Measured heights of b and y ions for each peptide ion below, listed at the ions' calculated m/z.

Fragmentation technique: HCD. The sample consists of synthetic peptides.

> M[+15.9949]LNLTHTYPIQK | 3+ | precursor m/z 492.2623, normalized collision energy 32
[
- [147.113, 48] "y1"
- [243.158, 19] "y4 2+"
- [261.127, 22] "b2"
- [275.171, 40] "y2"
- [363.684, 4] "b6 2+"
- [375.170, 6] "b3"
- [388.255, 5] "y3"
- [443.743, 23] "y7 2+"
- [485.308, 100] "y4"
- [494.267, 24] "y8 2+"
- [550.809, 14] "y9 2+"
- [589.301, 7] "b5"
- [607.830, 41] "y10 2+"
- [648.372, 30] "y5"
- [664.372, 24] "y11 2+"
- [749.419, 45] "y6"
- [827.408, 6] "b7"
- [886.478, 22] "y7"
- [987.526, 8] "y8"
- [990.471, 7] "b8"
]

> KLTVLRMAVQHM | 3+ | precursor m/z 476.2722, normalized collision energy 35
[
- [150.058, 19] "y1"
- [242.186, 11] "b2"
- [287.117, 82] "y2"
- [343.234, 1] "b3"
- [356.247, 1] "b6 2+"
- [415.176, 6] "y3"
- [442.302, 2] "b4"
- [457.286, 8] "b8 2+"
- [493.257, 6] "y8 2+"
- [506.820, 14] "b9 2+"
- [514.244, 5] "y4"
- [542.791, 11] "y9 2+"
- [570.850, 18] "b10 2+"
- [593.315, 100] "y10 2+"
- [639.379, 3] "b11 2+"
- [649.857, 78] "y11 2+"
- [716.322, 4] "y6"
- [913.565, 1] "b8"
- [985.507, 2] "y8"
- [1140.692, 3] "b10"
]

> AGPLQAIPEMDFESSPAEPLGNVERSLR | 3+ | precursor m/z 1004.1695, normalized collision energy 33
[
- [175.119, 9] "y1"
- [226.119, 9] "b3"
- [339.203, 24] "b4"
- [375.235, 2] "y3"
- [467.261, 5] "b5"
- [531.336, 4] "y4"
- [570.828, 7] "y10 2+"
- [651.382, 5] "b7"
- [719.394, 7] "y13 2+"
- [762.910, 4] "y14 2+"
- [806.426, 10] "y15 2+"
- [870.947, 3] "y16 2+"
- [944.482, 27] "y17 2+"
- [1001.995, 7] "y18 2+"
- [1067.515, 9] "y19 2+"
- [1132.037, 5] "y20 2+"
- [1140.648, 7] "y10"
- [1180.563, 100] "y21 2+"
]

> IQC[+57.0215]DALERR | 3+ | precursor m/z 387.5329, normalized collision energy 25
[
- [166.114, 2] "y2 2+"
- [175.119, 4] "y1"
- [230.635, 1] "y3 2+"
- [242.150, 8] "b2"
- [287.177, 1] "y4 2+"
- [322.696, 21] "y5 2+"
- [331.220, 5] "y2"
- [380.209, 7] "y6 2+"
- [402.181, 1] "b3"
- [460.224, 100] "y7 2+"
- [493.740, 1] "b8 2+"
- [517.208, 1] "b4"
- [524.254, 91] "y8 2+"
- [573.347, 1] "y4"
- [588.245, 1] "b5"
- [644.384, 1] "y5"
- [759.411, 1] "y6"
- [919.441, 1] "y7"
]

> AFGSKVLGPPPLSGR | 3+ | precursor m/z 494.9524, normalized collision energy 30
[
- [175.119, 13] "y1"
- [219.113, 24] "b2"
- [265.158, 5] "y5 2+"
- [313.685, 18] "y6 2+"
- [319.172, 10] "y3"
- [362.211, 24] "y7 2+"
- [432.257, 12] "y4"
- [529.309, 100] "y5"
- [626.358, 89] "b13 2+"
- [626.362, 89] "y6"
- [632.872, 24] "y13 2+"
- [723.415, 20] "y7"
- [760.435, 59] "b8"
- [780.436, 35] "y8"
- [893.520, 23] "y9"
- [992.589, 7] "y10"
]

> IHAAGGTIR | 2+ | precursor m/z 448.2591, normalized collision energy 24
[
- [175.119, 2] "y1"
- [251.150, 52] "b2"
- [252.150, 5] "y5 2+"
- [288.203, 1] "y2"
- [322.187, 14] "b3"
- [323.188, 2] "y7 2+"
- [389.251, 1] "y3"
- [391.717, 76] "y8 2+"
- [393.224, 3] "b4"
- [446.272, 1] "y4"
- [450.246, 1] "b5"
- [503.294, 8] "y5"
- [574.331, 23] "y6"
- [608.315, 1] "b7"
- [645.368, 100] "y7"
- [721.399, 1] "b8"
- [782.427, 2] "y8"
]

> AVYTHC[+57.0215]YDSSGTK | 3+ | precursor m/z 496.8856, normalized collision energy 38
[
- [147.113, 100] "y1"
- [171.113, 32] "b2"
- [248.160, 14] "y2"
- [305.182, 17] "y3"
- [392.214, 12] "y4"
- [479.246, 36] "y5"
- [527.717, 99] "y9 2+"
- [578.240, 22] "y10 2+"
- [594.273, 18] "y6"
- [659.772, 16] "y11 2+"
- [757.336, 31] "y7"
- [895.377, 9] "b7"
- [917.367, 68] "y8"
- [1054.426, 18] "y9"
]

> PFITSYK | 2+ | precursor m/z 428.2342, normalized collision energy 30
[
- [147.113, 30] "y1"
- [245.128, 36] "b2"
- [310.176, 16] "y2"
- [358.213, 7] "b3"
- [397.208, 20] "y3"
- [459.260, 2] "b4"
- [498.256, 40] "y4"
- [546.292, 2] "b5"
- [611.340, 69] "y5"
- [758.408, 100] "y6"
]

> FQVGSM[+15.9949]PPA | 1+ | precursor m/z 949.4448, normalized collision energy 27
[
- [187.108, 8] "y2"
- [276.134, 7] "b2"
- [284.160, 100] "y3"
- [375.203, 3] "b3"
- [431.196, 11] "y4"
- [432.224, 2] "b4"
- [518.228, 1] "y5"
- [519.256, 3] "b5"
- [575.249, 2] "y6"
- [666.292, 31] "b6"
- [674.318, 11] "y7"
- [763.344, 3] "b7"
]

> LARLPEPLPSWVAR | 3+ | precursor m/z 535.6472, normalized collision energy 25
[
- [175.119, 1] "y1"
- [185.128, 1] "b2"
- [276.187, 3] "b5 2+"
- [340.708, 5] "b6 2+"
- [345.224, 2] "y3"
- [358.198, 67] "y6 2+"
- [389.235, 78] "b7 2+"
- [445.777, 19] "b8 2+"
- [454.314, 3] "b4"
- [463.266, 4] "y8 2+"
- [494.303, 1] "b9 2+"
- [531.304, 6] "y4"
- [551.366, 2] "b5"
- [618.336, 9] "y5"
- [680.409, 26] "b6"
- [710.907, 1] "y12 2+"
- [715.389, 100] "y6"
- [777.462, 3] "b7"
- [828.473, 3] "y7"
- [890.546, 35] "b8"
- [925.525, 5] "y8"
]

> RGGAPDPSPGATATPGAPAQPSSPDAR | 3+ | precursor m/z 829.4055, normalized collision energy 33
[
- [175.119, 5] "y1"
- [181.095, 2] "y3 2+"
- [246.156, 52] "y2"
- [342.188, 9] "b4"
- [361.183, 2] "y3"
- [365.180, 7] "y7 2+"
- [369.680, 2] "b8 2+"
- [429.209, 1] "y8 2+"
- [446.717, 10] "b10 2+"
- [458.236, 14] "y4"
- [513.254, 25] "y10 2+"
- [532.760, 10] "b12 2+"
- [545.268, 8] "y5"
- [548.773, 3] "y11 2+"
- [554.268, 100] "b6"
- [568.278, 8] "b13 2+"
- [618.802, 12] "b14 2+"
- [625.810, 30] "y13 2+"
- [632.300, 7] "y6"
- [651.321, 3] "b7"
- [667.328, 3] "b15 2+"
- [676.334, 6] "y14 2+"
- [695.839, 3] "b16 2+"
- [729.353, 100] "y7"
- [731.358, 8] "b17 2+"
- [738.353, 74] "b8"
- [857.411, 10] "y8"
- [892.427, 8] "b10"
- [928.448, 9] "y9"
- [963.464, 18] "b11"
- [1025.501, 87] "y10"
- [1064.512, 10] "b12"
- [1096.538, 3] "y11"
- [1135.549, 13] "b13"
- [1153.560, 13] "y12"
- [1236.597, 40] "b14"
- [1250.612, 85] "y13"
- [1351.660, 10] "y14"
- [1422.697, 4] "y15"
- [1461.708, 14] "b17"
]

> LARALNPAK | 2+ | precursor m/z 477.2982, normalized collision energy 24
[
- [147.113, 36] "y1"
- [185.128, 1] "b2"
- [315.203, 29] "y3"
- [320.200, 14] "b6 2+"
- [341.230, 1] "b3"
- [368.727, 49] "b7 2+"
- [404.245, 19] "b8 2+"
- [429.246, 4] "y4"
- [525.351, 7] "b5"
- [613.367, 4] "y6"
- [639.394, 100] "b6"
- [807.484, 65] "b8"
]

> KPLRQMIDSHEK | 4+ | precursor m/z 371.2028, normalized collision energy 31
[
- [147.113, 41] "y1"
- [207.111, 26] "y3 2+"
- [226.155, 4] "b2"
- [250.627, 60] "y4 2+"
- [276.155, 18] "y2"
- [308.140, 6] "y5 2+"
- [312.203, 2] "b5 2+"
- [364.682, 4] "y6 2+"
- [377.723, 4] "b6 2+"
- [413.214, 39] "y3"
- [445.899, 17] "b11 3+"
- [451.903, 59] "y11 3+"
- [500.246, 63] "y4"
- [572.282, 29] "y9 2+"
- [615.273, 100] "y5"
- [628.824, 87] "y10 2+"
- [728.357, 31] "y6"
- [859.398, 5] "y7"
- [987.456, 2] "y8"
]

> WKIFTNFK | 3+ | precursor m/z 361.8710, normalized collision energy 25
[
- [147.113, 28] "y1"
- [204.616, 1] "y3 2+"
- [255.140, 5] "y4 2+"
- [294.181, 48] "y2"
- [315.182, 7] "b2"
- [328.674, 4] "y5 2+"
- [338.694, 1] "b5 2+"
- [385.216, 1] "y6 2+"
- [408.224, 58] "y3"
- [428.266, 10] "b3"
- [449.263, 100] "y7 2+"
- [509.272, 82] "y4"
- [575.334, 4] "b4"
- [656.340, 94] "y5"
- [676.382, 1] "b5"
- [769.424, 43] "y6"
- [790.425, 1] "b6"
]